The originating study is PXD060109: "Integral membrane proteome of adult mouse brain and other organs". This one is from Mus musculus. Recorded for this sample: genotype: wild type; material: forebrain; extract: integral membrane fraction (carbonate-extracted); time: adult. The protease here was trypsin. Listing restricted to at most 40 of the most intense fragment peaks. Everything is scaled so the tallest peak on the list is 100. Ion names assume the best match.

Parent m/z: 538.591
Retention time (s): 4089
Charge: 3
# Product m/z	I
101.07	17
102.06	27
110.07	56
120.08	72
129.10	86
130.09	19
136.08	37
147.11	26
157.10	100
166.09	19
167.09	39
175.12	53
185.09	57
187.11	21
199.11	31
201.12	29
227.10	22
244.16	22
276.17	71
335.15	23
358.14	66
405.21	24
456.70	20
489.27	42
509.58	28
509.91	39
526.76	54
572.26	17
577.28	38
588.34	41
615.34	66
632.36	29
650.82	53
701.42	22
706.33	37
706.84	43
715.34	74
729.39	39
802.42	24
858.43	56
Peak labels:
mz,ion
157.10,a2
715.34,y11++
120.08,imm. F
276.17,y2
615.34,y5
185.09,b2
110.07,imm. H
858.43,y7
526.76,y8++
175.12,y1
650.82,y10++
706.84,y11-H2O++ 13C
509.91,y12+++ 13C
729.39,y6
577.28,y9++
706.33,y11-H2O++
199.11,internal PE-CO
509.58,y12+++
102.06,imm. E
405.21,y3
227.10,internal PE
Assignment: SPEFTH[Carbamidomethyl]ENPLETR, probable
Calculated mass: 1612.7481 Da
Share of listed intensity explained: 63%
Protein: Sodium/potassium-transporting ATPase subunit alpha-2 (Atp1a2, Q6PIE5)
Taxon: Mus musculus
Observed mass: 1612.751 Da
Order not fixed by the main ion series: P9-L10